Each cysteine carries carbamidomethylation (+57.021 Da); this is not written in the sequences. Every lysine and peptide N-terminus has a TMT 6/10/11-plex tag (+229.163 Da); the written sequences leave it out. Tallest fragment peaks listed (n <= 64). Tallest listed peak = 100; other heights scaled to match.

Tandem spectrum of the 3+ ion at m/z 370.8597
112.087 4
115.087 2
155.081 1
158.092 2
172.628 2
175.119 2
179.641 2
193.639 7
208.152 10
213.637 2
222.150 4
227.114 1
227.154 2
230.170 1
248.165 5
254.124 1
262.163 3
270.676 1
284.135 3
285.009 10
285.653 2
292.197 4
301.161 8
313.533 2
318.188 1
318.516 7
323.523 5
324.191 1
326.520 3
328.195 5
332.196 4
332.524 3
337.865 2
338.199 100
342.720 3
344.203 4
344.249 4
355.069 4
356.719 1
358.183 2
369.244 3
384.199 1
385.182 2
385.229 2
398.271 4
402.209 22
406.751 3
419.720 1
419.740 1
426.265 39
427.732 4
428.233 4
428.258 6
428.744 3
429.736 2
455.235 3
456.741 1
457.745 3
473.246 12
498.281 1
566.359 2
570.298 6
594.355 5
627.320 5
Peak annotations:
imm(R-NH3): 112.09
GP internal: 155.08
y1-NH3: 158.09
y1: 175.12
b1(2+): 193.64
b2-NH3(2+): 213.64
b2(2+): 222.15
tag ion: 230.17
b3-NH3(2+): 262.16
b3(2+): 270.68
y6-H3PO4(2+): 285.65
y3-H3PO4: 301.16
precursor-H3PO4(3+): 338.20
b5(2+): 356.72
b6(2+): 385.23
y4-H3PO4: 402.21
b7-H3PO4(2+): 419.74
b2-NH3: 426.27
y5-H3PO4: 473.25
y6-H3PO4: 570.30
b4-NH3: 594.36
y7-H3PO4: 627.32
Matches: {"RGPATGS[Phospho]R": "98%"}
Mods: phosphorylation on S7; Elemental formula: C39[13C]4H77N15[15N]O16P; Theoretical neutral mass: 1109.5546 Da; Precursor mass error: +2.4 ppm; Explained intensity: 63%; Cleavages seen: 6 of 7; Measured neutral mass: 1109.557 Da; Residues whose order the peaks leave open: A4-T5

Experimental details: Sample species: Chlamydomonas reinhardtii. The sample: method: TMT 6-plex, Q Exactive Plus. The protease here was trypsin. For these spectra the fragmentation method was HCD.